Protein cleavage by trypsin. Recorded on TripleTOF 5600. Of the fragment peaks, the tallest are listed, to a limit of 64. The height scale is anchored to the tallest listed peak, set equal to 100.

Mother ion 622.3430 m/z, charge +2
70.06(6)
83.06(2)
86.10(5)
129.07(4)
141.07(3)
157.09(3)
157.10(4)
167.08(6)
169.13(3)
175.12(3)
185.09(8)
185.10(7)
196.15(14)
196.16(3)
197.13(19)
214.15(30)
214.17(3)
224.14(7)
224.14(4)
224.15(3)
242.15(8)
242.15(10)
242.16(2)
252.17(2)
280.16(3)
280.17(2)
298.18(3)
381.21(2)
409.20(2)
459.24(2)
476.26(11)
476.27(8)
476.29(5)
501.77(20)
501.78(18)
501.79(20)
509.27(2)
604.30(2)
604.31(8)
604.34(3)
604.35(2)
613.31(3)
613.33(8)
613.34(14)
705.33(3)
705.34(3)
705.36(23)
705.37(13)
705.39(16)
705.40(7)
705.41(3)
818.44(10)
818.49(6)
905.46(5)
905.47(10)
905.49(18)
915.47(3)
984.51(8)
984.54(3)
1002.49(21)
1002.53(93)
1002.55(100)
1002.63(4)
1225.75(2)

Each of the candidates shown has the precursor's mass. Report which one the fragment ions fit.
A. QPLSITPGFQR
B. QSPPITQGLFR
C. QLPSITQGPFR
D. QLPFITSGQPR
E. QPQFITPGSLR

Final answer: C, QLPSITQGPFR. Looking at matched b and y ions, we get 5 for A, 1 for B, 9 for C, 5 for D and 1 for E.

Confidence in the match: 99%
Peak assignments: y1 = 175.12; y4 = 476.26; y5 = 604.31; y6 = 705.37; y7 = 818.44; y8 = 905.47; y9 = 1002.53; y9 2+ = 501.78; b2 = 242.15; y4-NH3 = 459.24; y9-H2O = 984.51; b2-H2O = 224.14; b4-NH3 = 409.20; a2 = 214.15; precursor-H2O 2+ = 613.34; imm P = 70.06; imm L/I = 86.10